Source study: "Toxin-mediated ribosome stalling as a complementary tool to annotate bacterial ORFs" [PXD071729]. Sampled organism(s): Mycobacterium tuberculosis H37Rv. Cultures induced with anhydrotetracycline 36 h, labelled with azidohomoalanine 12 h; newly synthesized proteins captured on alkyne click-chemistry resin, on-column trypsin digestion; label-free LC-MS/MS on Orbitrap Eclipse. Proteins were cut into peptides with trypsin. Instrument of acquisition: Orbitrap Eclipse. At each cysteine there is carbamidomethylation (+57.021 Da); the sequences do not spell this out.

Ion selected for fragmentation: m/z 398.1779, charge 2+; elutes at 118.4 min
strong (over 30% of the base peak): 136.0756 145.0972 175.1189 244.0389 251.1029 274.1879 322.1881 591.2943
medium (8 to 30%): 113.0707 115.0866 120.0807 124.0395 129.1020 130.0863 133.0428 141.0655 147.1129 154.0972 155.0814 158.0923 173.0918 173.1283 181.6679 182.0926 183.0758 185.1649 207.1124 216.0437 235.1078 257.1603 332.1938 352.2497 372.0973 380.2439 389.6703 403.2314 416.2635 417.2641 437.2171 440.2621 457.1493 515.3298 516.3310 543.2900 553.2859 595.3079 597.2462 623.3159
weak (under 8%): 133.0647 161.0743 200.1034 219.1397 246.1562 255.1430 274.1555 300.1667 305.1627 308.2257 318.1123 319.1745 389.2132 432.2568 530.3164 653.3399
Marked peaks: [(175.1189, "y1+"), (274.1879, "y2+"), (403.2314, "y3+"), (591.2943, "y5+"), (158.0923, "y1-NH3+"), (257.1603, "y2-NH3+"), (141.0655, "b2-CH4SO+"), (389.6703, "precursor-NH3++"), (318.1123, "GME internal")]
Peptide: GM[+15.9949]GMEVR (confidence 95%)
Elemental formula: C30H54N10O11S2; Mass error: -0.3 ppm; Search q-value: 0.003; Organism: Mycobacterium tuberculosis; Precursor neutral mass: 794.341 Da